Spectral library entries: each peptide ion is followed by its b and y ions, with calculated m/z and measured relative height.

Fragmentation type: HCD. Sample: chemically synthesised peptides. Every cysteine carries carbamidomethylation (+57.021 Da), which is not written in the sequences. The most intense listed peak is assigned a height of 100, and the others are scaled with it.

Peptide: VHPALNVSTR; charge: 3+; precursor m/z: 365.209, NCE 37
(175.119 50) = y1,
(237.135 100) = b2,
(276.167 35) = y2,
(334.187 9) = b3,
(363.199 89) = y3,
(405.224 36) = b4,
(462.267 18) = y4,
(518.309 8) = b5,
(576.310 6) = y5,
(632.352 3) = b6

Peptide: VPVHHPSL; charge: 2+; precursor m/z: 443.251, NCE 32
(110.071 22) = immonium H,
(132.102 8) = y1,
(197.128 30) = b2,
(219.134 14) = y2,
(295.656 3) = y5 2+,
(316.187 59) = y3,
(334.187 27) = b6 2+,
(377.703 5) = b7 2+,
(393.716 100) = y7 2+,
(433.256 6) = b4,
(453.246 30) = y4,
(570.315 13) = b5,
(590.305 39) = y5,
(689.373 23) = y6,
(786.426 39) = y7

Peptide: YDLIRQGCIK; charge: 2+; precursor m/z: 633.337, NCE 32
(147.113 52) = y1,
(260.197 24) = y2,
(279.098 43) = b2,
(392.182 29) = b3,
(420.228 5) = y3,
(437.750 10) = y7 2+,
(477.249 10) = y4,
(494.292 100) = y8 2+,
(503.742 10) = b8 2+,
(551.805 29) = y9 2+,
(605.308 10) = y5,
(661.367 14) = b5,
(761.409 33) = y6,
(789.425 5) = b6,
(846.447 14) = b7,
(874.493 24) = y7,
(987.577 19) = y8,
(1006.477 57) = b8,
(1102.604 19) = y9,
(1119.562 29) = b9

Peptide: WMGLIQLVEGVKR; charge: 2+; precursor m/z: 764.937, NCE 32
(175.119 17) = y1,
(303.214 7) = y2,
(318.127 23) = b2,
(375.149 54) = b3,
(402.282 2) = y3,
(459.304 28) = y4,
(464.782 4) = y8 2+,
(488.233 23) = b4,
(521.324 7) = y9 2+,
(577.866 4) = y10 2+,
(588.346 26) = y5,
(601.317 10) = b5,
(606.377 24) = y11 2+,
(671.897 16) = y12 2+,
(687.415 43) = y6,
(729.375 5) = b6,
(800.499 50) = y7,
(842.459 3) = b7,
(928.557 100) = y8,
(941.528 2) = b8,
(1041.641 75) = y9,
(1154.726 10) = y10,
(1211.747 83) = y11,
(1342.787 12) = y12

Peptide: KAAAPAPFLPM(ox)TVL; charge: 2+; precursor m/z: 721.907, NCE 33
(132.102 2) = y1,
(200.139 3) = b2,
(231.170 7) = y2,
(271.176 3) = b3,
(304.182 2) = b7 2+,
(332.218 1) = y3,
(342.214 18) = b4,
(377.716 1) = b8 2+,
(434.258 4) = b9 2+,
(439.266 3) = b5,
(479.253 1) = y4,
(482.784 5) = b10 2+,
(510.303 18) = b6,
(556.302 3) = b11 2+,
(576.306 23) = y5,
(606.826 3) = b12 2+,
(656.360 1) = b13 2+,
(689.390 2) = y6,
(754.425 13) = b8,
(867.509 100) = b9,
(933.511 2) = y8,
(964.561 1) = b10,
(1111.597 4) = b11,
(1212.645 3) = b12

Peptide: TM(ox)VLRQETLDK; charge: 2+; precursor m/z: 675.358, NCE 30
(147.113 77) = y1,
(249.090 33) = b2,
(262.140 100) = y2,
(348.159 17) = b3,
(375.224 20) = y3,
(437.726 6) = b7 2+,
(476.271 35) = y4,
(488.250 19) = b8 2+,
(551.317 11) = y9 2+,
(602.306 10) = b10 2+,
(617.344 6) = b5,
(624.834 7) = y10 2+,
(874.445 31) = b7,
(975.493 24) = b8,
(1002.558 8) = y8,
(1088.577 33) = b9,
(1101.626 10) = y9,
(1203.604 47) = b10

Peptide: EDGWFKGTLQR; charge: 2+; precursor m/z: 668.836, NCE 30
(175.119 15) = y1,
(245.077 5) = b2,
(302.098 16) = b3,
(303.178 5) = y2,
(351.716 5) = y6 2+,
(416.262 6) = y3,
(425.251 15) = y7 2+,
(488.178 14) = b4,
(517.309 8) = y4,
(518.290 13) = y8 2+,
(546.801 85) = y9 2+,
(574.331 100) = y5,
(604.315 23) = y10 2+,
(635.246 8) = b5,
(702.426 72) = y6,
(820.362 4) = b7,
(849.494 76) = y7,
(921.410 1) = b8,
(1035.573 3) = y8,
(1092.595 6) = y9,
(1162.553 1) = b10,
(1207.622 1) = y10

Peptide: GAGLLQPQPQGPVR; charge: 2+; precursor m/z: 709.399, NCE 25
(175.119 1) = y1,
(186.087 2) = b3,
(299.171 14) = b4,
(412.255 14) = b5,
(428.262 4) = y4,
(439.746 5) = y8 2+,
(503.775 4) = y9 2+,
(540.314 15) = b6,
(560.317 1) = y10 2+,
(645.370 1) = y12 2+,
(653.373 15) = y6,
(765.425 5) = b8,
(781.432 2) = y7,
(878.484 100) = y8,
(990.537 2) = b10,
(1006.543 21) = y9,
(1119.627 10) = y10

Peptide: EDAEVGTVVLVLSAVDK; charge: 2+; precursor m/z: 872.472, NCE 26
(147.113 2) = y1,
(245.077 7) = b2,
(262.140 6) = y2,
(316.114 18) = b3,
(361.208 4) = y3,
(432.245 8) = y4,
(445.157 40) = b4,
(519.277 21) = y5,
(544.225 30) = b5,
(601.246 6) = b6,
(632.361 21) = y6,
(650.398 1) = y13 2+,
(702.294 8) = b7,
(731.430 20) = y7,
(801.362 11) = b8,
(844.514 26) = y8,
(900.431 7) = b9,
(943.582 55) = y9,
(1013.515 5) = b10,
(1042.651 24) = y10,
(1112.583 4) = b11,
(1143.698 20) = y11,
(1200.720 100) = y12,
(1225.667 2) = b12,
(1299.788 30) = y13,
(1428.831 5) = y14,
(1499.868 2) = y15

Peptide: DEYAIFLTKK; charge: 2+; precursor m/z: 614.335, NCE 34
(147.113 10) = y1,
(245.077 100) = b2,
(275.208 20) = y2,
(375.250 4) = y6 2+,
(376.255 27) = y3,
(408.140 44) = b3,
(410.768 3) = y7 2+,
(479.177 27) = b4,
(489.340 20) = y4,
(492.300 17) = y8 2+,
(556.821 2) = y9 2+,
(592.261 3) = b5,
(636.408 53) = y5,
(739.330 1) = b6,
(749.492 44) = y6,
(820.529 53) = y7,
(983.592 32) = y8

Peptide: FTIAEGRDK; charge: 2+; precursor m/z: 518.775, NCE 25
(147.113 9) = y1,
(249.123 62) = b2,
(262.140 2) = y2,
(338.175 5) = y6 2+,
(362.207 9) = b3,
(394.717 100) = y7 2+,
(418.241 2) = y3,
(433.245 9) = b4,
(445.241 49) = y8 2+,
(475.262 33) = y4,
(562.287 3) = b5,
(604.305 40) = y5,
(675.342 92) = y6,
(775.410 3) = b7,
(788.426 61) = y7,
(889.474 7) = y8,
(890.437 6) = b8